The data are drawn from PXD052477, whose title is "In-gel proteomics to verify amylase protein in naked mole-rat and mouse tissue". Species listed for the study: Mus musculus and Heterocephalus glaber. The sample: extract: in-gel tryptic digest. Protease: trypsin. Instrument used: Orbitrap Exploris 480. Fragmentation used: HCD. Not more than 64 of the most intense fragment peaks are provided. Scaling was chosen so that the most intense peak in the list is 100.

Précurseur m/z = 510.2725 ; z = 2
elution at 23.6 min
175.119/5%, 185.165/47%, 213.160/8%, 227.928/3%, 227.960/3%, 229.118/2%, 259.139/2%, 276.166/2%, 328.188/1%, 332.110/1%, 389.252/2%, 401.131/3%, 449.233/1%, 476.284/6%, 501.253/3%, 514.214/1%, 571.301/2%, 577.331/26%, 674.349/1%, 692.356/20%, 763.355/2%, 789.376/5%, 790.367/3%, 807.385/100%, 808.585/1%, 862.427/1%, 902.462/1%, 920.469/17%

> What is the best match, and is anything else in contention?
VIDDTSITR
Estimated confidence: 0.99

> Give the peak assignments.
y1 175.119, y2 276.166, y3 389.252, y4 476.284, y5 577.331, y6 692.356, y7 807.385, y8 920.469, b2 213.160, b3 328.188, y2-NH3 259.139, y6-H2O 674.349, y7-H2O 789.376, y8-H2O 902.462, a2 185.165, int. ID 229.118, int. DDT 332.110

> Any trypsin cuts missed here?
Zero.

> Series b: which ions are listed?
b2 and b3.

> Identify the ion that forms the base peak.
mz=807.385; ion=y7; description=the last 7 residues (DDTSITR), charge 1+